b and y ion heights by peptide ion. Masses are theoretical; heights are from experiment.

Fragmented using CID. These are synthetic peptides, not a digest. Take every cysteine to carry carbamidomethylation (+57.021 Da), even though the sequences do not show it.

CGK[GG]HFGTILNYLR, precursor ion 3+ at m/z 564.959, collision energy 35
* 175.1190 / 6 "y(1)+"
* 218.0594 / 2 "b(2)+"
* 226.1368 / 1 "y(3)++"
* 283.1583 / 2 "y(4)++"
* 288.2030 / 10 "y(2)+"
* 299.1317 / 4 "b(4)++"
* 339.7003 / 10 "y(5)++"
* 372.6660 / 9 "b(5)++"
* 396.2423 / 6 "y(6)++"
* 401.1767 / 10 "b(6)++"
* 446.7662 / 4 "y(7)++"
* 451.2664 / 37 "y(3)+"
* 460.1973 / 10 "b(3)+"
* 475.2769 / 1 "y(8)++"
* 508.2426 / 89 "b(8)++"
* 548.8111 / 25 "y(9)++"
* 565.3093 / 4 "y(4)+"
* 597.2562 / 16 "b(4)+"
* 617.3406 / 12 "y(10)++"
* 621.8060 / 11 "b(10)++"
* 678.3933 / 100 "y(5)+"
* 703.3377 / 10 "b(11)++"
* 738.4095 / 5 "y(11)++"
* 744.3246 / 4 "b(5)+"
* 759.8798 / 6 "b(12)++"
* 766.9202 / 3 "y(12)++"
* 791.4774 / 21 "y(6)+"
* 801.3461 / 4 "b(6)+"
* 892.5251 / 6 "y(7)+"
* 902.3937 / 5 "b(7)+"
* 949.5466 / 7 "y(8)+"
* 1015.4778 / 2 "b(8)+"
* 1096.6150 / 1 "y(9)+"

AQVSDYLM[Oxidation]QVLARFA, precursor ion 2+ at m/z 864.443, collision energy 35
* 464.2616 / 8 "y(4)+"
* 577.3456 / 5 "y(5)+"
* 671.8448 / 3 "y(11)++"
* 676.4141 / 2 "y(6)+"
* 715.3608 / 3 "y(12)++"
* 746.3848 / 4 "b(13)++"
* 764.8951 / 5 "y(13)++"
* 777.3777 / 3 "b(7)+"
* 804.4727 / 2 "y(7)+"
* 819.9191 / 100 "b(14)++"
* 924.4131 / 2 "b(8)+"
* 951.5081 / 2 "y(8)+"
* 1052.4717 / 1 "b(9)+"
* 1064.5922 / 1 "y(9)+"
* 1151.5402 / 5 "b(10)+"
* 1264.6241 / 8 "b(11)+"
* 1429.7144 / 2 "y(12)+"

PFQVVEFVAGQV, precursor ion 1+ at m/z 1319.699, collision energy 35
* 373.1870 / 2 "b(3)+"
* 472.2554 / 8 "b(4)+"
* 571.3239 / 11 "b(5)+"
* 700.3665 / 18 "b(6)+"
* 749.3828 / 3 "y(7)+"
* 847.4349 / 42 "b(7)+"
* 848.4512 / 2 "y(8)+"
* 946.5033 / 70 "b(8)+"
* 947.5197 / 4 "y(9)+"
* 1017.5404 / 77 "b(9)+"
* 1074.5619 / 35 "b(10)+"
* 1075.5782 / 3 "y(10)+"
* 1202.6205 / 100 "b(11)+"
* 1222.6466 / 5 "y(11)+"

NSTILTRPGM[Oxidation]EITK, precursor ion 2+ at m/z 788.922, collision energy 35
* 248.1605 / 24 "y(2)+"
* 303.1299 / 17 "b(3)+"
* 361.2445 / 28 "y(3)+"
* 396.2020 / 3 "y(7)++"
* 416.2140 / 21 "b(4)+"
* 470.7642 / 3 "b(9)++"
* 474.2526 / 10 "y(8)++"
* 490.2871 / 21 "y(4)+"
* 524.7764 / 7 "y(9)++"
* 529.2980 / 17 "b(5)+"
* 544.2819 / 24 "b(10)++"
* 581.3184 / 28 "y(10)++"
* 608.8032 / 14 "b(11)++"
* 630.3457 / 24 "b(6)+"
* 637.3225 / 31 "y(5)+"
* 665.3452 / 21 "b(12)++"
* 688.3843 / 79 "y(12)++"
* 694.3440 / 21 "y(6)+"
* 715.8690 / 17 "b(13)++"
* 731.9003 / 34 "y(13)++"
* 883.4996 / 17 "b(8)+"
* 940.5211 / 7 "b(9)+"
* 947.4979 / 62 "y(8)+"
* 1048.5455 / 97 "y(9)+"
* 1087.5564 / 21 "b(10)+"
* 1161.6296 / 100 "y(10)+"
* 1216.5990 / 52 "b(11)+"
* 1274.7137 / 28 "y(11)+"
* 1329.6831 / 90 "b(12)+"
* 1375.7614 / 7 "y(12)+"
* 1430.7308 / 55 "b(13)+"

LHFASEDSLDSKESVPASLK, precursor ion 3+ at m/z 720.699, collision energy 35
* 251.1503 / 13 "b(2)+"
* 398.2187 / 7 "b(3)+"
* 469.2558 / 1 "b(4)+"
* 479.7820 / 1 "y(9)++"
* 515.3188 / 10 "y(5)+"
* 523.2980 / 5 "y(10)++"
* 580.8115 / 2 "y(11)++"
* 614.3872 / 2 "y(6)+"
* 680.8696 / 5 "y(13)++"
* 685.3304 / 3 "b(6)+"
* 701.4192 / 5 "y(7)+"
* 738.3831 / 2 "y(14)++"
* 800.3574 / 3 "b(7)+"
* 802.9043 / 2 "y(15)++"
* 823.3889 / 3 "b(15)++"
* 830.4618 / 8 "y(8)+"
* 846.4203 / 11 "y(16)++"
* 881.9389 / 26 "y(17)++"
* 887.3893 / 1 "b(8)+"
* 950.9498 / 1 "b(18)++"
* 955.4731 / 100 "y(18)++"
* 958.5568 / 1 "y(9)+"
* 1000.4734 / 1 "b(9)+"
* 1045.5887 / 2 "y(10)+"
* 1115.5004 / 5 "b(10)+"
* 1160.6157 / 2 "y(11)+"
* 1202.5323 / 1 "b(11)+"

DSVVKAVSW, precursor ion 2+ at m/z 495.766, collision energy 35
* 203.0663 / 14 "b(2)+"
* 205.0972 / 49 "y(1)+"
* 292.1292 / 91 "y(2)+"
* 302.1347 / 24 "b(3)+"
* 345.2027 / 3 "y(6)++"
* 350.2054 / 1 "b(7)++"
* 391.1976 / 5 "y(3)+"
* 393.7214 / 1 "b(8)++"
* 394.7369 / 20 "y(7)++"
* 401.2031 / 32 "b(4)+"
* 438.2529 / 12 "y(8)++"
* 462.2347 / 12 "y(4)+"
* 529.2980 / 8 "b(5)+"
* 590.3297 / 42 "y(5)+"
* 600.3351 / 5 "b(6)+"
* 689.3981 / 100 "y(6)+"
* 699.4036 / 85 "b(7)+"
* 786.4356 / 51 "b(8)+"
* 788.4665 / 30 "y(7)+"

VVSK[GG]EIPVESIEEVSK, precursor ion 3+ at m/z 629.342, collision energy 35
* 199.1441 / 6 "b(2)+"
* 234.1448 / 4 "y(2)+"
* 286.1761 / 2 "b(3)+"
* 296.1529 / 1 "y(5)++"
* 333.2133 / 3 "y(3)+"
* 352.6949 / 2 "y(6)++"
* 385.7240 / 5 "b(6)++"
* 396.2109 / 3 "y(7)++"
* 434.2504 / 6 "b(7)++"
* 460.7322 / 4 "y(8)++"
* 462.2558 / 8 "y(4)+"
* 483.7846 / 9 "b(8)++"
* 510.2664 / 2 "y(9)++"
* 528.3140 / 3 "b(4)+"
* 548.3058 / 16 "b(9)++"
* 558.7928 / 100 "y(10)++"
* 591.2985 / 47 "y(5)+"
* 591.8219 / 13 "b(10)++"
* 615.3348 / 10 "y(11)++"
* 648.3639 / 6 "b(11)++"
* 657.3566 / 6 "b(5)+"
* 679.8561 / 6 "y(12)++"
* 704.3825 / 13 "y(6)+"
* 712.8852 / 3 "b(12)++"
* 770.4407 / 47 "b(6)+"
* 777.4065 / 3 "b(13)++"
* 791.4146 / 32 "y(7)+"
* 800.9250 / 4 "y(13)++"
* 826.9407 / 5 "b(14)++"
* 844.4411 / 94 "y(14)++"
* 867.4935 / 2 "b(7)+"
* 870.4567 / 5 "b(15)++"
* 893.9753 / 5 "y(15)++"
* 920.4571 / 21 "y(8)+"
* 966.5618 / 7 "b(8)+"
* 1019.5255 / 3 "y(9)+"
* 1095.6045 / 2 "b(9)+"
* 1116.5782 / 9 "y(10)+"
* 1182.6365 / 1 "b(10)+"

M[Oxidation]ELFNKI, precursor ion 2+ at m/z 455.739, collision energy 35
* 132.1019 / 5 "y(1)+"
* 260.1969 / 31 "y(2)+"
* 261.1577 / 3 "y(4)++"
* 277.0853 / 43 "b(2)+"
* 317.6998 / 2 "y(5)++"
* 374.2398 / 28 "y(3)+"
* 382.2211 / 57 "y(6)++"
* 390.1693 / 100 "b(3)+"
* 521.3082 / 82 "y(4)+"
* 537.2377 / 17 "b(4)+"
* 634.3923 / 82 "y(5)+"
* 651.2807 / 23 "b(5)+"
* 763.4349 / 9 "y(6)+"
* 779.3756 / 35 "b(6)+"

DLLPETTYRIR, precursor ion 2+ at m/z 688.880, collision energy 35
* 229.1183 / 3 "b(2)+"
* 405.2350 / 6 "y(6)++"
* 518.2827 / 25 "y(8)++"
* 574.8248 / 8 "y(9)++"
* 607.3674 / 1 "y(4)+"
* 631.3668 / 100 "y(10)++"
* 809.4628 / 3 "y(6)+"
* 938.5054 / 1 "y(7)+"
* 1035.5582 / 11 "y(8)+"
* 1089.5575 / 2 "b(9)+"
* 1202.6416 / 4 "b(10)+"

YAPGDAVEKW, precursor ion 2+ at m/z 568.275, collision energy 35
* 205.0972 / 2 "y(1)+"
* 235.1077 / 5 "b(2)+"
* 333.1921 / 2 "y(2)+"
* 451.2243 / 100 "y(8)++"
* 462.2347 / 2 "y(3)+"
* 486.7429 / 1 "y(9)++"
* 504.2089 / 1 "b(5)+"
* 632.3402 / 1 "y(5)+"
* 803.3570 / 2 "b(8)+"
* 804.3887 / 2 "y(7)+"
* 901.4414 / 18 "y(8)+"
* 931.4520 / 4 "b(9)+"

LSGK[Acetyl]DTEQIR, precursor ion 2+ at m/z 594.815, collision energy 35
* 175.1190 / 8 "y(1)+"
* 201.1234 / 6 "b(2)+"
* 288.2030 / 15 "y(2)+"
* 416.2616 / 21 "y(3)+"
* 428.2504 / 20 "b(4)+"
* 466.2458 / 9 "y(7)++"
* 494.7565 / 54 "y(8)++"
* 538.2725 / 42 "y(9)++"
* 543.2773 / 20 "b(5)+"
* 545.3042 / 20 "y(4)+"
* 644.3250 / 4 "b(6)+"
* 646.3519 / 39 "y(5)+"
* 761.3788 / 100 "y(6)+"
* 773.3676 / 6 "b(7)+"
* 901.4261 / 10 "b(8)+"
* 931.4843 / 9 "y(7)+"
* 988.5058 / 38 "y(8)+"
* 1014.5102 / 16 "b(9)+"
* 1075.5378 / 8 "y(9)+"

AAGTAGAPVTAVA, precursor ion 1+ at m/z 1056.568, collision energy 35
* 500.2463 / 8 "b(7)+"
* 557.3293 / 79 "y(6)+"
* 628.3665 / 5 "y(7)+"
* 685.3879 / 6 "y(8)+"
* 696.3675 / 21 "b(9)+"
* 756.4250 / 6 "y(9)+"
* 797.4152 / 17 "b(10)+"
* 857.4727 / 3 "y(10)+"
* 868.4523 / 41 "b(11)+"
* 914.4942 / 15 "y(11)+"
* 967.5208 / 100 "b(12)+"

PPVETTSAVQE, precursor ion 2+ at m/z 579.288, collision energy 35
* 276.1190 / 34 "y(2)+"
* 294.1812 / 5 "b(3)+"
* 375.1874 / 7 "y(3)+"
* 423.2238 / 2 "b(4)+"
* 446.2245 / 5 "y(4)+"
* 524.2715 / 8 "b(5)+"
* 533.2566 / 5 "y(5)+"
* 625.3192 / 6 "b(6)+"
* 634.3043 / 2 "y(6)+"
* 712.3512 / 8 "b(7)+"
* 735.3519 / 1 "y(7)+"
* 783.3883 / 60 "b(8)+"
* 864.3945 / 5 "y(8)+"
* 882.4567 / 100 "b(9)+"
* 1010.5153 / 41 "b(10)+"